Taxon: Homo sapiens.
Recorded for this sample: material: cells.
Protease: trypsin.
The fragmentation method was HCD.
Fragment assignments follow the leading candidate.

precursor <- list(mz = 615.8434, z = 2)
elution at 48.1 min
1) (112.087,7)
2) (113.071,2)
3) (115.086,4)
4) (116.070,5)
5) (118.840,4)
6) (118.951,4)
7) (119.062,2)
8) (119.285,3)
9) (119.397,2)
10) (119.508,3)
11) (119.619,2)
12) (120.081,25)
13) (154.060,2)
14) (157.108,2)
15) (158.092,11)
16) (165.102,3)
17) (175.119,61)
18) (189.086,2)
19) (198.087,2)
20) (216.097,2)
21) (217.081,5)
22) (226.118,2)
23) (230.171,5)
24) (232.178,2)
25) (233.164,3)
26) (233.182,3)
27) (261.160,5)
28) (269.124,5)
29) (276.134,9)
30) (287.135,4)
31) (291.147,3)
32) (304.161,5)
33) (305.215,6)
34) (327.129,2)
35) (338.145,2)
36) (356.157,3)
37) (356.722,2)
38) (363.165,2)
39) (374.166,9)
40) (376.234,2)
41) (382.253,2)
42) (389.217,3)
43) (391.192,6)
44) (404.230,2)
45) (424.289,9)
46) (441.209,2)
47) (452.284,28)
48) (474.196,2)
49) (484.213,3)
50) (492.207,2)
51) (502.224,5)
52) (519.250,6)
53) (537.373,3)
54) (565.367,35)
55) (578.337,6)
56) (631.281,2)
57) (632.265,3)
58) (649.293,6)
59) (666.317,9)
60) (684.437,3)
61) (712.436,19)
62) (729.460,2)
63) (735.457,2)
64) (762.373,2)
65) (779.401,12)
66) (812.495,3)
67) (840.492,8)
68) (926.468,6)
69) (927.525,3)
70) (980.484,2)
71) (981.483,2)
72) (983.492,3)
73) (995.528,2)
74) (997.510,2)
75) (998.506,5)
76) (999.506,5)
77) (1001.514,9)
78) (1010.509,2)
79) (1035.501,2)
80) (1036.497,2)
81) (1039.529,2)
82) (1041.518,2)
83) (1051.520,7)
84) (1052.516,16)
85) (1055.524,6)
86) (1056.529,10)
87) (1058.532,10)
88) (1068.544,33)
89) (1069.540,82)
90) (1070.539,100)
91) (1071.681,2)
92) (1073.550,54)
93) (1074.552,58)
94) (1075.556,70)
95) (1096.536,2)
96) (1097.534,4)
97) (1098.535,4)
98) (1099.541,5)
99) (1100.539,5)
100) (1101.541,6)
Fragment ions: {"y1+": 175.119, "y2+": 304.161, "y3+": 391.192, "y4+": 519.250, "y5+": 666.317, "y6+": 779.401, "b1+": 452.284, "b2+": 565.367, "b3+": 712.436, "b4+": 840.492, "b5+": 927.525, "y1-H2O+": 157.108, "y1-NH3+": 158.092, "y2-NH3+": 287.135, "y3-NH3+": 374.166, "y4-NH3+": 502.224, "y5-NH3+": 649.293, "y6-NH3+": 762.373, "b6-NH3+": 1039.529, "a1+": 424.289, "a2+": 537.373, "a3+": 684.437, "a4+": 812.495, "internal FQS": 363.165, "internal IFQ": 389.217, "internal FQSE": 492.207, "immonium R-NH3": 112.087, "immonium F": 120.081, "whole tag": 305.215}
Possible peptides: {"[TMTpro]-FIFQSER": "99%"}
Modifications: a TMTpro tag on the N-terminus
Formula: C51[13C]7H88N12[15N]2O15
Monoisotopic mass: 1229.6729 Da
Intensity explained: 32%
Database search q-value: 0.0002
Neutral mass: 1229.672 Da
Residues the ladder does not order: none